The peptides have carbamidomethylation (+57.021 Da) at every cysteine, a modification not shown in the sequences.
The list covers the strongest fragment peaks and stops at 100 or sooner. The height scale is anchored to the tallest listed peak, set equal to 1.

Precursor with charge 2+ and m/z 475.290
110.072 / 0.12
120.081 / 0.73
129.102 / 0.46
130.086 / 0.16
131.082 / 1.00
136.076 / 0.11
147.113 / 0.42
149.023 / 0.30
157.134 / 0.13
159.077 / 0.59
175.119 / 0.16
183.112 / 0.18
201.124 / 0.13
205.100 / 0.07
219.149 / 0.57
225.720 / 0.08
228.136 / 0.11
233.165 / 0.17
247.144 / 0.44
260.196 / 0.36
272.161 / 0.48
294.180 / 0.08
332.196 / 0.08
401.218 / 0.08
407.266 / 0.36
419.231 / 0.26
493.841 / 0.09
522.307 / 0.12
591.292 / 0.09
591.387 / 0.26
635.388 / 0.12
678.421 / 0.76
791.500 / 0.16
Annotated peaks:
immonium F 120.081
y1-H2O 129.102
y1-NH3 130.086
a2 131.082
y1 147.113
b2 159.077
internal IS-H2O 183.112
internal IS 201.124
y2 260.196
b3 272.161
internal AIF 332.196
y3 407.266
internal SAIF 419.231
y5 591.387
y6 678.421
y7 791.500
Peptide matches:
1. SAISAIFLK (99%)
PTMs: none; Formula: C45H76N10O12; Monoisotopic mass: 948.5644 Da; Cleavages seen: 6 of 8; Observed mass: 948.565 Da; Residues the ladder does not order: S1-A2, A5-I6

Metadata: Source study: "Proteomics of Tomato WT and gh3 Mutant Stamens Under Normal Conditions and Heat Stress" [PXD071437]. Organism: Solanum lycopersicum. Cleaved with trypsin. The experiment used Q Exactive as its mass spectrometer.